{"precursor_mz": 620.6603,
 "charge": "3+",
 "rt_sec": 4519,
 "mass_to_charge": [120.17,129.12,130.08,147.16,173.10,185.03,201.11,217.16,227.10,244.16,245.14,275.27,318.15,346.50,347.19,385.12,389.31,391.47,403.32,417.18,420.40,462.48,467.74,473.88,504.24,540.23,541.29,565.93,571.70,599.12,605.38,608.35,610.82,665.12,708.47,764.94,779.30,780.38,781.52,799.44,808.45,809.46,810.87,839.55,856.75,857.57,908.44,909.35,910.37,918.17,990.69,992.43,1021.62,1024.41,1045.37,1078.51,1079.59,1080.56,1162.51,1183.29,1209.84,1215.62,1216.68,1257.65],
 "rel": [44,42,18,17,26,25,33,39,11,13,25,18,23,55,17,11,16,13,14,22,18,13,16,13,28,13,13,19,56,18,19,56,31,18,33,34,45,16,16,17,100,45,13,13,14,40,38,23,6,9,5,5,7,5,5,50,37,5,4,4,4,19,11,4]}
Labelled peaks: y1 +K (147.16) | y3 +GA (275.27) | y5 +AA (417.18) | y6 +S (504.24) | y9 +GAF (779.30) | y10 +E (908.44) | y11 +I (1021.62) | y12 +G (1078.51) | y12²⁺ (540.23) | y13 +H (1215.62) | y13²⁺ (608.35) | y14²⁺ +L (665.12) | y15²⁺ +S (708.47) | y16²⁺ +L (764.94) | y17²⁺ +S (808.45) | y18³⁺ +P (571.70) | b2 +FP (245.14) | b8 (839.55) | b8²⁺ (420.40) | b10²⁺ +IE (541.29) | b12²⁺ +GA (605.38) | b18²⁺ (857.57) | y1-H2O (129.12) | y2-NH3 (201.11) | y17-H2O²⁺ (799.44) | b2-H2O (227.10) | b9-H2O²⁺ (467.74) | a2 (217.16) | F immonium (120.17) | y9 isotope (780.38) | y10 isotope (909.35) | y12 isotope (1079.59) | y13 isotope (1216.68)
Putative IDs:
1. FPSLSLHGIEGAFSAAGAK [firm, 99%]
PTMs: none
Elemental formula: C85H130N22O25
Theoretical neutral mass: 1858.9577 Da
Explained intensity: 67%
Bond coverage: 15 of 18
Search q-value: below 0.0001

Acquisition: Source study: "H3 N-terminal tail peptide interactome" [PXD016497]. The sample material stems from Xenopus laevis. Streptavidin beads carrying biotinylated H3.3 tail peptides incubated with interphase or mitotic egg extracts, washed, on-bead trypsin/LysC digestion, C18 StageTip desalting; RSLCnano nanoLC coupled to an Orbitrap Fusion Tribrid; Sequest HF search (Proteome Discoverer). The sample: material: egg extract; extract: biotinylated H3.3 N-terminal tail peptide pull-down, streptavidin beads. Digestion was done with trypsin. Fragmented using HCD. Fragment tolerance: 0.5 m/z.